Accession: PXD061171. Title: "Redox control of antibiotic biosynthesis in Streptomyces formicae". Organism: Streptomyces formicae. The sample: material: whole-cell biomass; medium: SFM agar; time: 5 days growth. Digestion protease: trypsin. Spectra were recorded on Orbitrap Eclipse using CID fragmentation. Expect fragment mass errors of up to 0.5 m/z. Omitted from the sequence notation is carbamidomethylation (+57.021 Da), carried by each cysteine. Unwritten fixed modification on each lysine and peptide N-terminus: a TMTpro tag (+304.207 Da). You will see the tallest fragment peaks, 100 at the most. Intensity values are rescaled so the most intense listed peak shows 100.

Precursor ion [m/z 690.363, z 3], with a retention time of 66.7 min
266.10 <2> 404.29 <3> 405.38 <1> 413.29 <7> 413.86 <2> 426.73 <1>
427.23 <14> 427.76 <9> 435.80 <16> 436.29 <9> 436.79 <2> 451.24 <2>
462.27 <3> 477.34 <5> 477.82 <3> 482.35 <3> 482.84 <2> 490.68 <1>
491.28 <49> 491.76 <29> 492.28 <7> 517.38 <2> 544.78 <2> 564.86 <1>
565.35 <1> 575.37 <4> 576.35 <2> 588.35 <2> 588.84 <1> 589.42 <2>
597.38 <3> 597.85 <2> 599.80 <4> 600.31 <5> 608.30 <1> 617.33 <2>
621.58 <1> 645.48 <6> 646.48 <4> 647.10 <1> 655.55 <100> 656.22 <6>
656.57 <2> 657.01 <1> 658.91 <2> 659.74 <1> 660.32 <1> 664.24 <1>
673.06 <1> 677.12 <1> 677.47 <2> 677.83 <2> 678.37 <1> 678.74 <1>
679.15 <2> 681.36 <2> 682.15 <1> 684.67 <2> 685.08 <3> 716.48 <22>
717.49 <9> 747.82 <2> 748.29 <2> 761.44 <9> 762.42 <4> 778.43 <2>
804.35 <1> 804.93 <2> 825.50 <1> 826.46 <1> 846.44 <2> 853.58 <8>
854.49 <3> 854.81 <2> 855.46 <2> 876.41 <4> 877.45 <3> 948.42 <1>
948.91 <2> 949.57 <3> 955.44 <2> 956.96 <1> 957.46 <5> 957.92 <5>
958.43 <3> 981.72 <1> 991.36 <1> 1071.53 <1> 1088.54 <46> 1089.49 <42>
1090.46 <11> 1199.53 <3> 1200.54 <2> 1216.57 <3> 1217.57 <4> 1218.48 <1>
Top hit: VLAGAHQPDDGEITWR
Est. probability: 99%
Formula: C85[13C]7H142N24[15N]2O28
Theoretical neutral mass: 2068.0662 Da
Matched intensity: 34%
Backbone bonds with an ion: 9 of 15
Measured neutral mass: 2068.067 Da
Peak labels:
mz,ion
404.29,b1
427.23,b6²⁺
462.27,y3
491.28,b7²⁺
575.37,y4
576.35,y4+i
597.38,b9²⁺
645.48,b4
716.48,b5
717.49,b5+i
761.44,y6
762.42,y6+i
853.58,b6
854.49,b6+i
876.41,y7
1088.54,y9
1199.53,y10-NH3
1200.54,y10-NH3+i
1216.57,y10